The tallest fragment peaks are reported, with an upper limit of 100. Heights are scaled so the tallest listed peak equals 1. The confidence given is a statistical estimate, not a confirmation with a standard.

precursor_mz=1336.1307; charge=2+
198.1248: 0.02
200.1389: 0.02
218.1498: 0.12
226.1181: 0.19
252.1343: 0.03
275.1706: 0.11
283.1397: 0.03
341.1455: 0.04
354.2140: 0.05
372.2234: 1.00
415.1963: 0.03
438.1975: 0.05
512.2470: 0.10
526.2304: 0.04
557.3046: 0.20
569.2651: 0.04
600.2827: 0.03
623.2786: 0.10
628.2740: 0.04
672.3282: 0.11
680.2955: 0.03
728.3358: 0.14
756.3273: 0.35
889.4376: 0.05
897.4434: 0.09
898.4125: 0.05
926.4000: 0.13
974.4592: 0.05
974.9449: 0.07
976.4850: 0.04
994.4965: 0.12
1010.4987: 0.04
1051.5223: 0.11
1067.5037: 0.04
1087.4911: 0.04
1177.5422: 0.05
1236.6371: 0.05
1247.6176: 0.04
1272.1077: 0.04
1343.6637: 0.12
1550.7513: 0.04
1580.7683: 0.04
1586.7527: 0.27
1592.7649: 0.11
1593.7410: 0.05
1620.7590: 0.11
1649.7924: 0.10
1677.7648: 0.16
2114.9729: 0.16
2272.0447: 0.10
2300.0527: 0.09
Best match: no confident match

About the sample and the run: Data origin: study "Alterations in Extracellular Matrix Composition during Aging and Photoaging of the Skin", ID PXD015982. Sample organism: Homo sapiens. Conditions of this sample: material: skin, hip; extract: insoluble ECM fraction (CNBr digest). The proteins underwent trypsin digestion. Tandem mass spectra were obtained on LTQ Orbitrap Velos.